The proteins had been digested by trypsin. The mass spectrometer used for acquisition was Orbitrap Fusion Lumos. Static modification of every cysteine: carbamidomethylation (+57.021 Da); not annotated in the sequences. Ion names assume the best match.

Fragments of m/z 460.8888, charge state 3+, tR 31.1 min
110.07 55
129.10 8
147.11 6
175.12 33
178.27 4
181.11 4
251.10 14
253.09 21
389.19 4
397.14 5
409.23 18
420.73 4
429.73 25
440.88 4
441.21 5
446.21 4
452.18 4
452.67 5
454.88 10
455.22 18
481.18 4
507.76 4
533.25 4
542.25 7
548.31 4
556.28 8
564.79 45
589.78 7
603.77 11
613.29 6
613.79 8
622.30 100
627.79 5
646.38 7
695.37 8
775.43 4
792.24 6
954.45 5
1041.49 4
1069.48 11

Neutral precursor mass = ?
It is 1379.645 Da, since (m/z − 1.00728) × 3 gives that value.

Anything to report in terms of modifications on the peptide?
No modification to report.

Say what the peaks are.
110.07 (immonium H) | 175.12 (y1) | 253.09 (b2) | 409.23 (y3) | 454.88 (prec-H2O+++) | 455.22 (prec-NH3+++) | 481.18 (b4) | 507.76 (y8++) | 548.31 (y4-NH3) | 556.28 (y9-NH3++) | 564.79 (y9++) | 603.77 (b10++) | 613.29 (y10-H2O++) | 613.79 (y10-NH3++) | 622.30 (y10++) | 695.37 (y5-NH3) | 1041.49 (a9) | 1069.48 (b9)

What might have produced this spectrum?
HDNNSTFRPHR - 0.99

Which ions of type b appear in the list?
b2, b4, b9 and b10.